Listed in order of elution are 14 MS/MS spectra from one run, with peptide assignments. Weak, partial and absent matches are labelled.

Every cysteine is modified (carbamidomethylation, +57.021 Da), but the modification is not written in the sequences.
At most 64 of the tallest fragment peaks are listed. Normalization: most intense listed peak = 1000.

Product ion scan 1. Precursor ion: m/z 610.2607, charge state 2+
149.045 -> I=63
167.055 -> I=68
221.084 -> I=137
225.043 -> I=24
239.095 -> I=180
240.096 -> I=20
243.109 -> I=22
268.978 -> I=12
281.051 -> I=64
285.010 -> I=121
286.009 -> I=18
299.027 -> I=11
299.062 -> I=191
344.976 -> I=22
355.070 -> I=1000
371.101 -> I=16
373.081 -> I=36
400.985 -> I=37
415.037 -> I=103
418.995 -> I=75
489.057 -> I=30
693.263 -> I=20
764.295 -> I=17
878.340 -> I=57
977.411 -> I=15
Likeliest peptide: GANVNACDENR
Estimated confidence: 90%
Explained intensity: 6%
Bonds covered: 4 of 10
Fragment annotation: [(243.109, "b3"), (693.263, "y5"), (764.295, "y6"), (878.340, "y7"), (977.411, "y8")]

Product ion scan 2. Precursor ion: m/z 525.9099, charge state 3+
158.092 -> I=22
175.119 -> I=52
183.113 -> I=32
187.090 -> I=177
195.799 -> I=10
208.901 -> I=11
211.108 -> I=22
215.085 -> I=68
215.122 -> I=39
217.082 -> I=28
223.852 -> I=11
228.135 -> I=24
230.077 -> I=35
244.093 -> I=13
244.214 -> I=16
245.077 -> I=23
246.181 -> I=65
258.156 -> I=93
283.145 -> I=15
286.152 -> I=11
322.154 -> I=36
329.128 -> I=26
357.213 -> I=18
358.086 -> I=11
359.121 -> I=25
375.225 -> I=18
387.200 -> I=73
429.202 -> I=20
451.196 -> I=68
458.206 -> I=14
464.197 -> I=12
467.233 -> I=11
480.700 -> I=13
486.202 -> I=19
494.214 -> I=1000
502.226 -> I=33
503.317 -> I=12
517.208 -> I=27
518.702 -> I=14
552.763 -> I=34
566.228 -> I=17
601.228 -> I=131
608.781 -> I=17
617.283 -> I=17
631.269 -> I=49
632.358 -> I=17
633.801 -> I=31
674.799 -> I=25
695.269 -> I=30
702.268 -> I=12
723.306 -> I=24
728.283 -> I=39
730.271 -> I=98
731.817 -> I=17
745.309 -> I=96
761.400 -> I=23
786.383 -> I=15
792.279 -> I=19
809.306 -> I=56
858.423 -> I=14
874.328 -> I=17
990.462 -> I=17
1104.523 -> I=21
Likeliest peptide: LNDENNDEEKEVK
Estimated confidence: 90%
Explained intensity: 13%
Bonds covered: 10 of 12
Fragment annotation: [(211.108, "b2-NH3"), (228.135, "b2"), (246.181, "y2"), (357.213, "y3-H2O"), (375.225, "y3"), (503.317, "y4"), (552.763, "y9++"), (608.781, "y10-NH3++"), (617.283, "y10++"), (632.358, "y5"), (674.799, "y11++"), (723.306, "y12-NH3++"), (731.817, "y12++"), (761.400, "y6"), (858.423, "y7-H2O"), (990.462, "y8"), (1104.523, "y9")]

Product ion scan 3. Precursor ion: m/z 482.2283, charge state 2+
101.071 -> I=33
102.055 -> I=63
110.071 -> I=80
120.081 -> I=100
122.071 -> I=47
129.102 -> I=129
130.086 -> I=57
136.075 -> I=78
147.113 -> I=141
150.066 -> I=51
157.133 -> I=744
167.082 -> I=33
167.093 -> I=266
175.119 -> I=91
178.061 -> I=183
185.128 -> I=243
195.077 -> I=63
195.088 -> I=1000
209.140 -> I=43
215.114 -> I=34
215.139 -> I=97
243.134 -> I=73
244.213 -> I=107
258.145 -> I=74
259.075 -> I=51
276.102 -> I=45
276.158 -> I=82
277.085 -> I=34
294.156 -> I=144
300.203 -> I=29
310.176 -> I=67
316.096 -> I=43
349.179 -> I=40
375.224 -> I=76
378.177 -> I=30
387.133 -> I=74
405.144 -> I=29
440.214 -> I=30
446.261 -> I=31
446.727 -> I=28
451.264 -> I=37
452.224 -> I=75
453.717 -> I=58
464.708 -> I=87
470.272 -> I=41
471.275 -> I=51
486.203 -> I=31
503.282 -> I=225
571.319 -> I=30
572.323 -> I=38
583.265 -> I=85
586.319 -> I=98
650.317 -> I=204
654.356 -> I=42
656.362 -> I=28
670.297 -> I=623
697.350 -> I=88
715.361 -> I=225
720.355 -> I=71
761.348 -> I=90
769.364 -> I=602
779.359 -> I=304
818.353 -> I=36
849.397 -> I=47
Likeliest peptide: GHVSMGYGR
Estimated confidence: 99%
Explained intensity: 41%
Bonds covered: 6 of 8
Fragment annotation: [(110.071, "H immonium"), (136.075, "Y immonium"), (167.093, "a2"), (175.119, "y1"), (195.088, "b2"), (215.114, "y2-NH3"), (276.102, "internal SMG"), (294.156, "b3"), (378.177, "y3-NH3"), (452.224, "y4"), (453.717, "y8++"), (583.265, "y5"), (670.297, "y6"), (769.364, "y7")]
Probable co-eluting peptide: ALEM(ox)GAVEK (2+), giving y1 147.113, b2 185.128, y2 276.158, y3 375.224, y4 446.261, y5 503.282, y6 650.317, y7 779.359

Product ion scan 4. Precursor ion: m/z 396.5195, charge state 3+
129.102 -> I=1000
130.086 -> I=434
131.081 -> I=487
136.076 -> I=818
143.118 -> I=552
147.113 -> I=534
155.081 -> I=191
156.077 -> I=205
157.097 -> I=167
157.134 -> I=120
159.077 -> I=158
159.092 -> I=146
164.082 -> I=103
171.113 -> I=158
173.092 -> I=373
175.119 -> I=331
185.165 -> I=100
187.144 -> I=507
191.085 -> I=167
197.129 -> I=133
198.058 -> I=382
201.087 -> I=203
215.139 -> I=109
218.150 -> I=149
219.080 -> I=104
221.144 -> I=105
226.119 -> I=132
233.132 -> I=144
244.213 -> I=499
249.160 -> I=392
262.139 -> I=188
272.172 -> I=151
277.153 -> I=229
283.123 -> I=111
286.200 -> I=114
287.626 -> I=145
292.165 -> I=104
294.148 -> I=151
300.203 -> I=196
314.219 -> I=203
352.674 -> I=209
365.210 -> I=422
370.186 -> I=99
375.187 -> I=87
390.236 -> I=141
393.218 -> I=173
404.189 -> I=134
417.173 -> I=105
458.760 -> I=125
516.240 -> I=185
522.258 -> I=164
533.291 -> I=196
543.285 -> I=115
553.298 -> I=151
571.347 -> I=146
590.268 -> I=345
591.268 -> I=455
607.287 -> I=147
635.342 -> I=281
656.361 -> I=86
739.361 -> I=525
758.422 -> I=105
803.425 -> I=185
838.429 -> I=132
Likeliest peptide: M(ox)MAVGEYKDK
Estimated confidence: 60%
Runners-up: MM(ox)AVGEYKDK, probability 35%
Fragment annotation (top candidate): [(129.102, "y1-H2O"), (130.086, "y1-NH3"), (136.076, "Y immonium"), (147.113, "y1"), (262.139, "y2"), (277.153, "y4++"), (370.186, "y6++"), (375.187, "parent-CH4SO+++"), (390.236, "y3"), (553.298, "y4"), (739.361, "y6"), (838.429, "y7")]

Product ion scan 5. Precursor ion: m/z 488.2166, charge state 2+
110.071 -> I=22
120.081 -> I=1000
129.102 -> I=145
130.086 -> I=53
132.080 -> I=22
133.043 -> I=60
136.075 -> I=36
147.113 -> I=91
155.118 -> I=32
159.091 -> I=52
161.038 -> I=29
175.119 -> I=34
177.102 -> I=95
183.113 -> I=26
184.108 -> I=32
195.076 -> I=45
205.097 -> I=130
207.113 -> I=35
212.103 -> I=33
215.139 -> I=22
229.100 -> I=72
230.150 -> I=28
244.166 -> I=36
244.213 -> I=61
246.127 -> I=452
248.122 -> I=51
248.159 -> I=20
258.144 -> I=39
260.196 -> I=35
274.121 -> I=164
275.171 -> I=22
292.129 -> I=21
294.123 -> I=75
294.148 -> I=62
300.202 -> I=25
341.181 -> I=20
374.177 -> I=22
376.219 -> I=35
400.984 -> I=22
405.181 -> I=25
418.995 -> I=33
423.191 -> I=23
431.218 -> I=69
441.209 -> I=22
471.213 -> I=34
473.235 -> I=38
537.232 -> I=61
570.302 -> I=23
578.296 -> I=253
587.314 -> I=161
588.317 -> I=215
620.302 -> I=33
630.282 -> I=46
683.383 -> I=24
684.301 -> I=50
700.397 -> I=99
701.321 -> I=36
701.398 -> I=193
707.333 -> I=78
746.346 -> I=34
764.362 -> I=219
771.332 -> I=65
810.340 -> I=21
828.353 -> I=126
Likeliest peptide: FGSFNEM(ox)K
Estimated confidence: 99%
Explained intensity: 44%
Bonds covered: 7 of 7
Fragment annotation: [(120.081, "F immonium"), (129.102, "y1-H2O"), (130.086, "y1-NH3"), (147.113, "y1"), (177.102, "a2"), (205.097, "b2"), (230.150, "y2-CH4SO"), (274.121, "b3-H2O"), (292.129, "b3"), (294.148, "y2"), (405.181, "y3-H2O"), (423.191, "y3"), (473.235, "y4-CH4SO"), (537.232, "y4"), (620.302, "y5-CH4SO"), (684.301, "y5"), (707.333, "y6-CH4SO"), (771.332, "y6"), (810.340, "y7-H2O"), (828.353, "y7")]

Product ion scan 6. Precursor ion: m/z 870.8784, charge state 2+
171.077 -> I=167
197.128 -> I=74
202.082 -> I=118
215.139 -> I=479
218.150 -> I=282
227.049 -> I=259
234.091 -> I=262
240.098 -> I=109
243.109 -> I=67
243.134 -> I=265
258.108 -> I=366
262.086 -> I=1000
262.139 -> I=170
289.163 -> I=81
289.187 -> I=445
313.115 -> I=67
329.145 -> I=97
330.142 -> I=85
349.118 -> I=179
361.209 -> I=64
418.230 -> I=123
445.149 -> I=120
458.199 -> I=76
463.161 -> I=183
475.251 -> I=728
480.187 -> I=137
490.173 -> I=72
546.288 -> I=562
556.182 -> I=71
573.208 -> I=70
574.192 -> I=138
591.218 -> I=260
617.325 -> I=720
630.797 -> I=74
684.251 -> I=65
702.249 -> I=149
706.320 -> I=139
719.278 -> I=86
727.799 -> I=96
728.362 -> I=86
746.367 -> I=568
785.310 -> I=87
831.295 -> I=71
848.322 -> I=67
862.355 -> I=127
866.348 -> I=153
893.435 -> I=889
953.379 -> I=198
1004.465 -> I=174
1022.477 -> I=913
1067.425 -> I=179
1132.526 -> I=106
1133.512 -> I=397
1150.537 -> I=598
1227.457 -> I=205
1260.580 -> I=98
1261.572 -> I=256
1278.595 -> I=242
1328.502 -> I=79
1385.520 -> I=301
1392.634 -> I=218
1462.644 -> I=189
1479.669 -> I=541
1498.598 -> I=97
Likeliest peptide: TCSNQQEFEAAGEAAK
Estimated confidence: 99%
Explained intensity: 77%
Bonds covered: 13 of 15
Fragment annotation: [(202.082, "internal SN"), (218.150, "y2"), (234.091, "a2"), (240.098, "internal QE-H2O"), (243.109, "internal NQ"), (258.108, "internal QE"), (262.086, "b2"), (289.187, "y3"), (329.145, "internal EAAG"), (330.142, "internal SNQ"), (349.118, "b3"), (418.230, "y4"), (445.149, "b4-H2O"), (458.199, "internal SNQQ"), (463.161, "b4"), (475.251, "y5"), (490.173, "internal CSNQ"), (546.288, "y6"), (573.208, "b5-H2O"), (574.192, "b5-NH3"), (591.218, "b5"), (617.325, "y7"), (630.797, "y12-H2O++"), (702.249, "b6-NH3"), (719.278, "b6"), (728.362, "y8-H2O"), (746.367, "y8"), (831.295, "b7-NH3"), (848.322, "b7"), (893.435, "y9"), (1004.465, "y10-H2O"), (1022.477, "y10"), (1132.526, "y11-H2O"), (1133.512, "y11-NH3"), (1150.537, "y11"), (1260.580, "y12-H2O"), (1261.572, "y12-NH3"), (1278.595, "y12"), (1392.634, "y13"), (1462.644, "y14-NH3"), (1479.669, "y14")]

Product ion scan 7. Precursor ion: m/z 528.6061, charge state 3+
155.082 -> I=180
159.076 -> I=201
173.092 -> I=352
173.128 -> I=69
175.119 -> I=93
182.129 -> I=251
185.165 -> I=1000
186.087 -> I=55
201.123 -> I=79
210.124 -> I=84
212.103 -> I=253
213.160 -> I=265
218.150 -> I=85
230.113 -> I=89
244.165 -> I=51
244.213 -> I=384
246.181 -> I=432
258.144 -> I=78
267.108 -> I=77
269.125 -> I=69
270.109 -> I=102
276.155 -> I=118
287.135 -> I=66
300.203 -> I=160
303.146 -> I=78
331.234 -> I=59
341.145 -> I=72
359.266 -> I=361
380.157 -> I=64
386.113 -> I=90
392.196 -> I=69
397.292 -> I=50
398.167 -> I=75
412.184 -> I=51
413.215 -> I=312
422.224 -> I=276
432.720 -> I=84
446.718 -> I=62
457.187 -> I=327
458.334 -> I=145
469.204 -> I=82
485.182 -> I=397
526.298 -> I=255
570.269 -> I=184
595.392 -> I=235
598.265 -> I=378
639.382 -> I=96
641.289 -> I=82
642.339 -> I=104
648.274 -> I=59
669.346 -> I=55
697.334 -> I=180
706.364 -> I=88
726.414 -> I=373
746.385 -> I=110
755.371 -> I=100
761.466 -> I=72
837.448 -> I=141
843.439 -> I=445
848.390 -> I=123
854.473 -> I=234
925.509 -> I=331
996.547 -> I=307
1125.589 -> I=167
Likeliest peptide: ATGAGTEAAQSILHEK
Estimated confidence: 99%
Explained intensity: 33%
Bonds covered: 12 of 15
Fragment annotation: [(155.082, "b2-H2O"), (173.092, "b2"), (186.087, "internal GAG"), (212.103, "b3-H2O"), (230.113, "b3"), (258.144, "y2-H2O"), (269.125, "internal AQS-H2O"), (276.155, "y2"), (287.135, "internal AQS"), (413.215, "y3"), (526.298, "y4"), (639.382, "y5"), (641.289, "b8-H2O"), (642.339, "y12++"), (706.364, "y14++"), (726.414, "y6"), (837.448, "y7-NH3"), (854.473, "y7"), (925.509, "y8"), (996.547, "y9"), (1125.589, "y10")]

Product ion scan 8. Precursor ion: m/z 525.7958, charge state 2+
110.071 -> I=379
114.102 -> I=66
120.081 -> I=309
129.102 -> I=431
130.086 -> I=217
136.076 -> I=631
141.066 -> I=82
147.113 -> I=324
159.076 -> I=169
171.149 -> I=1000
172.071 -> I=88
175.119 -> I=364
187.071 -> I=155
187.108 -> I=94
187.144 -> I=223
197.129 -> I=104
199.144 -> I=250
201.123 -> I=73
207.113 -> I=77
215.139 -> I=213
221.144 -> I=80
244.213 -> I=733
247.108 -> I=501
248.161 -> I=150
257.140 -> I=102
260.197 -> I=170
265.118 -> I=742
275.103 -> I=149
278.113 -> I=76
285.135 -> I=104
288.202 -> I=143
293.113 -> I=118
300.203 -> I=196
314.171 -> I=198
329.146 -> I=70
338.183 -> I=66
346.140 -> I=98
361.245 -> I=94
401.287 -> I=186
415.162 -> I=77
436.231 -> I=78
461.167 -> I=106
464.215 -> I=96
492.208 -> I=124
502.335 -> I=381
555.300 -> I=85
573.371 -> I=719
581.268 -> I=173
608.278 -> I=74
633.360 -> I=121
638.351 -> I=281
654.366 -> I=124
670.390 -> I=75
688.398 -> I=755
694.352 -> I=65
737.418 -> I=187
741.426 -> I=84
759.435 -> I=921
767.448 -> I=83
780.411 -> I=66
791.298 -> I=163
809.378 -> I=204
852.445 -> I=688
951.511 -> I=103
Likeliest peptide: VVDVGGYITK
Estimated confidence: 99%
Explained intensity: 31%
Bonds covered: 7 of 9
Fragment annotation: [(129.102, "y1-H2O"), (130.086, "y1-NH3"), (136.076, "Y immonium"), (147.113, "y1"), (171.149, "a2"), (199.144, "b2"), (248.161, "y2"), (278.113, "internal GGY"), (314.171, "b3"), (329.146, "internal DVGG"), (361.245, "y3"), (638.351, "y6"), (737.418, "y7"), (852.445, "y8"), (951.511, "y9")]

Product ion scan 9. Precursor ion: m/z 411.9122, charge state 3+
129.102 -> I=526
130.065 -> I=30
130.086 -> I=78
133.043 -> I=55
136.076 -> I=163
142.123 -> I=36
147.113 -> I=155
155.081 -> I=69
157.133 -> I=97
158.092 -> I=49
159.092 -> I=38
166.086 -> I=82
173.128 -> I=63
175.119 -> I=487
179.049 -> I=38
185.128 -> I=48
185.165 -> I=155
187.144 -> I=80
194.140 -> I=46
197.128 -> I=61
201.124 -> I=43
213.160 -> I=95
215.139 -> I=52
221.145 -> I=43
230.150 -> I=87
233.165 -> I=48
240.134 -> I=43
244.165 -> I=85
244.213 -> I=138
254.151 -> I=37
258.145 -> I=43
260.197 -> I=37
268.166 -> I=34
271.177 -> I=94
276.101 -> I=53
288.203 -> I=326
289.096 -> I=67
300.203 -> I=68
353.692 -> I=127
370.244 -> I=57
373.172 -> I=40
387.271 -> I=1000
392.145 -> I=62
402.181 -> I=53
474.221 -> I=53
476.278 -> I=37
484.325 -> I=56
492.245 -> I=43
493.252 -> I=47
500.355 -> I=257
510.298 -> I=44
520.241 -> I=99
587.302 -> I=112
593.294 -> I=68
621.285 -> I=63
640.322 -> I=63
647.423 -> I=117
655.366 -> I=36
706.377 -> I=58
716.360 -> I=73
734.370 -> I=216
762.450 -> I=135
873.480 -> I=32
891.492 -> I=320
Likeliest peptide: LTKEDFIVIR
Estimated confidence: 99%
Explained intensity: 61%
Bonds covered: 8 of 9
Fragment annotation: [(158.092, "y1-NH3"), (175.119, "y1"), (185.165, "internal IV-CO"), (187.144, "a2"), (194.140, "y3++"), (197.128, "b2-H2O"), (213.160, "internal IV"), (215.139, "b2"), (230.150, "internal TK"), (240.134, "internal KE-H2O"), (258.145, "internal KE"), (271.177, "y2-NH3"), (288.203, "y2"), (370.244, "y3-NH3"), (373.172, "internal KED"), (387.271, "y3"), (392.145, "internal EDF"), (474.221, "internal TKED"), (500.355, "y4"), (510.298, "y8++"), (520.241, "internal KEDF"), (587.302, "b5"), (647.423, "y5"), (706.377, "a6"), (716.360, "b6-H2O"), (734.370, "b6"), (762.450, "y6"), (873.480, "y7-H2O"), (891.492, "y7")]

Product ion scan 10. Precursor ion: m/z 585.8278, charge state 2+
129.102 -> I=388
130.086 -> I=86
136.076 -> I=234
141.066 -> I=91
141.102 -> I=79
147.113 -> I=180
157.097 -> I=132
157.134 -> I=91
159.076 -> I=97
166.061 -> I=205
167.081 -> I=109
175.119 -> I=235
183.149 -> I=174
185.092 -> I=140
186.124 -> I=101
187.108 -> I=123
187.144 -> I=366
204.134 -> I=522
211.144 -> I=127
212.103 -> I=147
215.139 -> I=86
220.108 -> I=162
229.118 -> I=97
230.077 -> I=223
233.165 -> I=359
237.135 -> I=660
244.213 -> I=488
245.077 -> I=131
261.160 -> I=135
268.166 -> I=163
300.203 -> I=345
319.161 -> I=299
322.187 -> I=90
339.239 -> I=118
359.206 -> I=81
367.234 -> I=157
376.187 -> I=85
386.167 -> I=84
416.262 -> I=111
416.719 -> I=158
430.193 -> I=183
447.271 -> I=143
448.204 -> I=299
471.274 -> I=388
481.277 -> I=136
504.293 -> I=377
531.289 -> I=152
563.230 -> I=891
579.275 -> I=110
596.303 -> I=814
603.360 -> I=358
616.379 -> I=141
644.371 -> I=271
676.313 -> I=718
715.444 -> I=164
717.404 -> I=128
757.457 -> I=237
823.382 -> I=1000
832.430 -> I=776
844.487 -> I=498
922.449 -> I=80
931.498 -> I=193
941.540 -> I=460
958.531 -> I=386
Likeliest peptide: ASAPSLLDQIR
Estimated confidence: 99%
Explained intensity: 16%
Bonds covered: 8 of 10
Fragment annotation: [(141.066, "b2-H2O"), (159.076, "b2"), (175.119, "y1"), (212.103, "b3-H2O"), (416.262, "y3"), (471.274, "y8++"), (531.289, "y4"), (644.371, "y5"), (757.457, "y6"), (844.487, "y7"), (941.540, "y8")]
Probable co-eluting peptide: VHPLGVNDVFIDEDGK (3+), giving y1 147.113, y2 204.134, b2 237.135, y3 319.161, b4 447.271, y4 448.204, b5 504.293, y5 563.230, b6 603.360, y6 676.313, b7 717.404, y7 823.382, b8 832.430, y8 922.449, b9 931.498

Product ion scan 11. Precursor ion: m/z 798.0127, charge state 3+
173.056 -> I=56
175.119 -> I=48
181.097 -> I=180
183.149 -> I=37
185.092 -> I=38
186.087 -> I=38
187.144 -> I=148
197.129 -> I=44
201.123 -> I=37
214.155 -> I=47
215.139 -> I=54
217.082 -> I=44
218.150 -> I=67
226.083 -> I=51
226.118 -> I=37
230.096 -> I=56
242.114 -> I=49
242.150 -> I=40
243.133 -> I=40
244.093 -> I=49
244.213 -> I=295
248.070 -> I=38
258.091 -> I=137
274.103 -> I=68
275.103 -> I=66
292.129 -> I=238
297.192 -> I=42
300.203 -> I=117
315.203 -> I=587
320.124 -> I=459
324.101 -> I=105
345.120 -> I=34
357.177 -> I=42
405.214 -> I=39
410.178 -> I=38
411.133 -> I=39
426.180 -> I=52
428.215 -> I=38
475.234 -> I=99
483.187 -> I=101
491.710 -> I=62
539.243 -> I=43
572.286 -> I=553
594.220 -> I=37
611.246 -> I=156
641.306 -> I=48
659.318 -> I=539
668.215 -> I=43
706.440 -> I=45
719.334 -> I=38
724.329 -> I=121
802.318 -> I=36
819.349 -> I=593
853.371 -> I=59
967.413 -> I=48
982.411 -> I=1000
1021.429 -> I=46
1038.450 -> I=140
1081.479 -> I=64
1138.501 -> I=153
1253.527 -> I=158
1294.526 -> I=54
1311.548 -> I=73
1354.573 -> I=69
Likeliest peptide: DGFYQIENATDGVYCSPCPAK
Estimated confidence: 99%
Explained intensity: 85%
Bonds covered: 18 of 20
Fragment annotation: [(173.056, "b2"), (185.092, "internal SP"), (186.087, "internal NA"), (201.123, "y2-NH3"), (214.155, "internal QI-CO"), (215.139, "internal IE-CO"), (217.082, "internal TD"), (218.150, "y2"), (226.083, "internal EN-H2O"), (230.096, "internal PC-CO"), (242.150, "internal QI"), (243.133, "internal IE"), (244.093, "internal EN"), (248.070, "internal CS"), (258.091, "internal PC"), (274.103, "internal TDG"), (292.129, "a3"), (297.192, "y3-H2O"), (315.203, "y3"), (320.124, "b3"), (324.101, "internal YC"), (345.120, "internal CSP"), (357.177, "internal IEN"), (405.214, "internal YQI"), (410.178, "y7++"), (411.133, "internal YCS"), (426.180, "internal PCPA"), (428.215, "internal IENA"), (475.234, "y4"), (483.187, "b4"), (491.710, "y8++"), (572.286, "y5"), (594.220, "b5-NH3"), (611.246, "b5"), (641.306, "y6-H2O"), (659.318, "y6"), (724.329, "b6"), (802.318, "y7-NH3"), (819.349, "y7"), (853.371, "b7"), (967.413, "b8"), (982.411, "y8"), (1021.429, "b9-NH3"), (1038.450, "b9"), (1081.479, "y9"), (1138.501, "y10"), (1253.527, "y11"), (1294.526, "b12-NH3"), (1311.548, "b12"), (1354.573, "y12")]

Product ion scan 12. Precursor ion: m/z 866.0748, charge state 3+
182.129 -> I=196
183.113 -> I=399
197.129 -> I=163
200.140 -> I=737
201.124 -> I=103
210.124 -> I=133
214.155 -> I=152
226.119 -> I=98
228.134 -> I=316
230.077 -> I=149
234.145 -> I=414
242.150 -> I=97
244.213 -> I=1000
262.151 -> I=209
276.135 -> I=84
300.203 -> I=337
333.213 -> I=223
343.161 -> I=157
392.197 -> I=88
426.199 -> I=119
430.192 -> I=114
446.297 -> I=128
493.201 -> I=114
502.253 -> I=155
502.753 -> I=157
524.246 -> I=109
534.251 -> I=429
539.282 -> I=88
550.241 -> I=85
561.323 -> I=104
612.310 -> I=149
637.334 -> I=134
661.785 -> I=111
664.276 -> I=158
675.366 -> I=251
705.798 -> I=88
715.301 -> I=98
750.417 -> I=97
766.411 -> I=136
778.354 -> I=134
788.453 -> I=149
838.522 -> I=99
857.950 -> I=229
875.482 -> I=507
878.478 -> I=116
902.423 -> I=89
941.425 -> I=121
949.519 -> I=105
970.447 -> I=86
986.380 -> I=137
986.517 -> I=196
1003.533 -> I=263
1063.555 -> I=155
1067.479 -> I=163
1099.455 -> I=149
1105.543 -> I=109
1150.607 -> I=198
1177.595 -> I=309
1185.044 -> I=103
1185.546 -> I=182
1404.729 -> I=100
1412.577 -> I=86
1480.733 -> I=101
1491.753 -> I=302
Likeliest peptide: QVYGSCHGNINDTFQSLNDIVSK
Estimated confidence: 99%
Explained intensity: 40%
Bonds covered: 11 of 22
Fragment annotation: [(200.140, "a2"), (210.124, "b2-H2O"), (228.134, "b2"), (234.145, "y2"), (333.213, "y3"), (343.161, "internal IND"), (430.192, "internal SLND"), (446.297, "y4"), (493.201, "b9-H2O++"), (561.323, "y5"), (664.276, "b12-H2O++"), (675.366, "y6"), (788.453, "y7"), (875.482, "y8"), (986.380, "b9-NH3"), (986.517, "y9-NH3"), (1003.533, "y9"), (1099.455, "b10-NH3"), (1150.607, "y10"), (1185.044, "y21++"), (1185.546, "y21++ isotope"), (1480.733, "y13")]

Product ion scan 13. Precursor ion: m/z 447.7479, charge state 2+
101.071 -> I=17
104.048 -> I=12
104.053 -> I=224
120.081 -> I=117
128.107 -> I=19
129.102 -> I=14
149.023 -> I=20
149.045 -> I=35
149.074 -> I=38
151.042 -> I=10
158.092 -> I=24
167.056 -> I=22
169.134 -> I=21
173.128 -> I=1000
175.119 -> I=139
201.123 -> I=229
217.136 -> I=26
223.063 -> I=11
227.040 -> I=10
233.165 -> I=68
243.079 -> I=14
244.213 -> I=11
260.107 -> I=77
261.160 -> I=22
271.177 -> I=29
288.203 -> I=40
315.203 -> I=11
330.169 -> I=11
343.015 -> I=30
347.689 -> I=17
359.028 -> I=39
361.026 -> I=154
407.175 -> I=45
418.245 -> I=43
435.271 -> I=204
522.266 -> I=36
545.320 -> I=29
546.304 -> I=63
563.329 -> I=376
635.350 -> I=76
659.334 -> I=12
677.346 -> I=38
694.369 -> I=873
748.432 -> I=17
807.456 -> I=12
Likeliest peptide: SLMQFLR
Estimated confidence: 99%
Explained intensity: 85%
Bonds covered: 6 of 6
Fragment annotation: [(101.071, "Q immonium"), (104.053, "M immonium"), (120.081, "F immonium"), (158.092, "y1-NH3"), (173.128, "a2"), (175.119, "y1"), (201.123, "b2"), (233.165, "internal FL-CO"), (260.107, "internal MQ"), (261.160, "internal FL"), (271.177, "y2-NH3"), (288.203, "y2"), (347.689, "y5++"), (407.175, "internal MQF"), (418.245, "y3-NH3"), (435.271, "y3"), (545.320, "y4-H2O"), (546.304, "y4-NH3"), (563.329, "y4"), (677.346, "y5-NH3"), (694.369, "y5"), (807.456, "y6")]

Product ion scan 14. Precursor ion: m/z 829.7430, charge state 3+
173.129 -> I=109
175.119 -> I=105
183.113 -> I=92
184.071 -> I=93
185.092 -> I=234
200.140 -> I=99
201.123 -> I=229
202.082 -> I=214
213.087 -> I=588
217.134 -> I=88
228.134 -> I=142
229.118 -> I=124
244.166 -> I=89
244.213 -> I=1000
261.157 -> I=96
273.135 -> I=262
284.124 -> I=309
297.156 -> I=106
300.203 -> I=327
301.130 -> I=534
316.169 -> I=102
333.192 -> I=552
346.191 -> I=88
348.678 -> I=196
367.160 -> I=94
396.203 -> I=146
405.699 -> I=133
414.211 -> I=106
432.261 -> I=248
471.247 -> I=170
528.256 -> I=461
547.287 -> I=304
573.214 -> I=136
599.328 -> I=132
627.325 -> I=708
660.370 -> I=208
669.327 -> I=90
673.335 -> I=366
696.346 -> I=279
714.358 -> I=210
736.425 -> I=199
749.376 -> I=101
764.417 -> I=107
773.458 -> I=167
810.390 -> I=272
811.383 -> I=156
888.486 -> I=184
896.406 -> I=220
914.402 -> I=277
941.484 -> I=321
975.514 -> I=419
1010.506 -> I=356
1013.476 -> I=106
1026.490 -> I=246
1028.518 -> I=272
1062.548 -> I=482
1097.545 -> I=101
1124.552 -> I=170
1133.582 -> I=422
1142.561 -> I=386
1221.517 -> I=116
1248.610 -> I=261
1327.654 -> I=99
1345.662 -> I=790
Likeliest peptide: HYLNVSNLSNPDASSDLLDVWK
Estimated confidence: 99%
Explained intensity: 77%
Bonds covered: 18 of 21
Fragment annotation: [(173.129, "internal LS-CO"), (183.113, "internal LS-H2O"), (184.071, "internal SN-H2O"), (185.092, "internal PD-CO"), (200.140, "internal LN-CO"), (201.123, "internal LS"), (202.082, "internal SN"), (213.087, "internal PD"), (228.134, "internal LN"), (229.118, "internal DL"), (273.135, "a2"), (284.124, "internal PDA"), (301.130, "b2"), (316.169, "y2-NH3"), (333.192, "y2"), (348.678, "b6-H2O++"), (396.203, "b3-H2O"), (405.699, "b7-H2O++"), (414.211, "b3"), (432.261, "y3"), (471.247, "b8++"), (528.256, "b4"), (547.287, "y4"), (573.214, "internal PDASSD"), (599.328, "a5"), (627.325, "b5"), (660.370, "y5"), (673.335, "y12++"), (696.346, "b6-H2O"), (714.358, "b6"), (773.458, "y6"), (810.390, "b7-H2O"), (888.486, "y7"), (941.484, "b8"), (975.514, "y8"), (1010.506, "b9-H2O"), (1028.518, "b9"), (1062.548, "y9"), (1124.552, "b10-H2O"), (1133.582, "y10"), (1142.561, "b10"), (1248.610, "y11"), (1327.654, "y12-H2O"), (1345.662, "y12")]

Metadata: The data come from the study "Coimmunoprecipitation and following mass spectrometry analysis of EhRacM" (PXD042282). Sample from Entamoeba histolytica HM-1:IMSS. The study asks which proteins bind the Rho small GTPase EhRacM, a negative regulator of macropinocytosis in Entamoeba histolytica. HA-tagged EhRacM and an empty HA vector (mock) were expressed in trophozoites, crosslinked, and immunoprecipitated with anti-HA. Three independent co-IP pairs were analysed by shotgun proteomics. Sample details: strain: HM-1:IMSS; material: trophozoites; genotype: empty vector (pEhEx-HA mock); treatment: DSP crosslinking; medium: BIS medium; extract: anti-HA co-immunoprecipitation eluate. The proteins underwent trypsin digestion. Acquired on Orbitrap Fusion Lumos.